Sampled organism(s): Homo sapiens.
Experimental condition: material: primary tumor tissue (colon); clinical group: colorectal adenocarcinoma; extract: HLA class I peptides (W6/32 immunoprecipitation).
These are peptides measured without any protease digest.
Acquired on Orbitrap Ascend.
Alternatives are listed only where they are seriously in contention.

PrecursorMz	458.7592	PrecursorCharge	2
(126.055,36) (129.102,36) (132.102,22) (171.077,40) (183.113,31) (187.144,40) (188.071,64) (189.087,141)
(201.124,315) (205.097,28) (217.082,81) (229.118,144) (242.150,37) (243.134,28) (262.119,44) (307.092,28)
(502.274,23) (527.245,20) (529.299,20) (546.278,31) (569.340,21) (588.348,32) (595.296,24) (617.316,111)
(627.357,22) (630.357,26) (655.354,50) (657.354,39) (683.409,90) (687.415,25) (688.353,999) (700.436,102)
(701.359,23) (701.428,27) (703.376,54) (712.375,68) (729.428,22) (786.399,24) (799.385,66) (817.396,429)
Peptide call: SEAKIQQL [95%]
Explained intensity: 16%
Measured neutral mass: 915.504 Da
Fragment annotation: y1 (132.102), y6 (700.436), b2 (217.082), b5 (529.299), b6 (657.354), y2-H2O (242.150), y2-NH3 (243.134), y6-NH3 (683.409), a2 (189.087)
Probably co-isolated: VEAARGAGW, 2+, precursor 458.74. Ions: y1 (205.097), b2 (229.118), y2 (262.119), y5 (546.278), y6 (617.316), b7 (655.354), y7 (688.353), b8 (712.375), y8 (817.396)